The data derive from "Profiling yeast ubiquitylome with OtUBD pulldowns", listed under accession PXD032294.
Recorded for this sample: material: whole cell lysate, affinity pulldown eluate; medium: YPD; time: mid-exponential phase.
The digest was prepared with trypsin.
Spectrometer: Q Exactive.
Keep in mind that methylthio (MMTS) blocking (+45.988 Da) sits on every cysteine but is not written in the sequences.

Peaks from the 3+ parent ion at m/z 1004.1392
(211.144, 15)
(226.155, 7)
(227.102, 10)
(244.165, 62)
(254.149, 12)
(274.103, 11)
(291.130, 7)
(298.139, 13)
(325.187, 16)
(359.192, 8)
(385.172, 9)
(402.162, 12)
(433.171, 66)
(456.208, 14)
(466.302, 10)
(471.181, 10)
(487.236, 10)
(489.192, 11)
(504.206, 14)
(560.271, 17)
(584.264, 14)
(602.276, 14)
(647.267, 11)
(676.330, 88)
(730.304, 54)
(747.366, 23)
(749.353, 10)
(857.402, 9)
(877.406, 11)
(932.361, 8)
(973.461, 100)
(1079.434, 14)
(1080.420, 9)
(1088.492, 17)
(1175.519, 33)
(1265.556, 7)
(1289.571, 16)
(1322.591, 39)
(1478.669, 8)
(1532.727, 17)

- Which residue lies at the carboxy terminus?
  Lysine, K.

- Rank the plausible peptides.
    SDAQSIFSSGVEGVNPIFSDPEAPGYDPK	confident, 99%

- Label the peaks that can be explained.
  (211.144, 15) PI internal
(226.155, 7) y(2)-H2O
(227.102, 10) PE internal
(244.165, 62) y(2)
(254.149, 12) ?
(274.103, 11) b(3)
(291.130, 7) ?
(298.139, 13) PEA internal
(325.187, 16) NPI internal
(359.192, 8) y(3)
(385.172, 9) ?
(402.162, 12) b(4)
(433.171, 66) PGYD internal
(456.208, 14) ?
(466.302, 10) ?
(471.181, 10) b(5)-H2O
(487.236, 10) y(9)++
(489.192, 11) b(5)
(504.206, 14) ?
(560.271, 17) PIFSD internal
(584.264, 14) b(6)-H2O
(602.276, 14) b(6)
(647.267, 11) ?
(676.330, 88) y(6)
(730.304, 54) ?
(747.366, 23) y(7)
(749.353, 10) b(7)
(857.402, 9) ?
(877.406, 11) ?
(932.361, 8) ?
(973.461, 100) y(9)
(1079.434, 14) ?
(1080.420, 9) ?
(1088.492, 17) y(10)
(1175.519, 33) y(11)
(1265.556, 7) b(13)
(1289.571, 16) ?
(1322.591, 39) y(12)
(1478.669, 8) b(15)
(1532.727, 17) y(14)

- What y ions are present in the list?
  y2, y3, y6, y7, y9, y10, y11, y12 and y14.